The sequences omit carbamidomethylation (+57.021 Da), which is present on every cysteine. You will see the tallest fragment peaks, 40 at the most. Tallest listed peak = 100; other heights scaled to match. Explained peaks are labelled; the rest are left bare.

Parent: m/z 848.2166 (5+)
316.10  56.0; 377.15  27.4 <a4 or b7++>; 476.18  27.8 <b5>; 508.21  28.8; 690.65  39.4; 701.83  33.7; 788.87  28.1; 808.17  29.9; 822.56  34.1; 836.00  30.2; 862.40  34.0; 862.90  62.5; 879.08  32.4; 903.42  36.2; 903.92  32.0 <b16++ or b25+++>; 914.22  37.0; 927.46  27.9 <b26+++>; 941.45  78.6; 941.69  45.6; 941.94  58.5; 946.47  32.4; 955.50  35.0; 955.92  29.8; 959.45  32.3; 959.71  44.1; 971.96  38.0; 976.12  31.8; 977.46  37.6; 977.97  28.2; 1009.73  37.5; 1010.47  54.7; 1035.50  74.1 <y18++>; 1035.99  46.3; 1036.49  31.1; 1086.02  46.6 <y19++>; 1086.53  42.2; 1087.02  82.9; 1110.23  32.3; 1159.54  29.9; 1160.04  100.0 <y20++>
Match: TTMAALYTHHQYIAGFIM[+15.9949]TGAFAHGAIFFIRDFDEEK
How sure: 90%
Mods: oxidation on M18; Precursor error: +5.4 ppm; Share of listed intensity explained: 20%; Cleavages seen: 5 of 36; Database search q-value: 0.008; Measured neutral mass: 4236.047 Da

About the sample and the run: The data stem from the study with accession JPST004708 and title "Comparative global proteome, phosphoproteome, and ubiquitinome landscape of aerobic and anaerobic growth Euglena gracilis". The biological material was derived from Euglena gracilis. Experimental condition: strain: NIES-48; material: cells; treatment: aerobic; medium: nitrogen-free modified Cramer-Myers medium pH 3.5; extract: K-epsilon-GG ubiquitin remnant peptide enrichment; method: timsTOF HT, 60 min gradient, DDA. Proteolytic enzyme: trypsin. Fragments were measured at unit resolution, so match them within 0.5 m/z.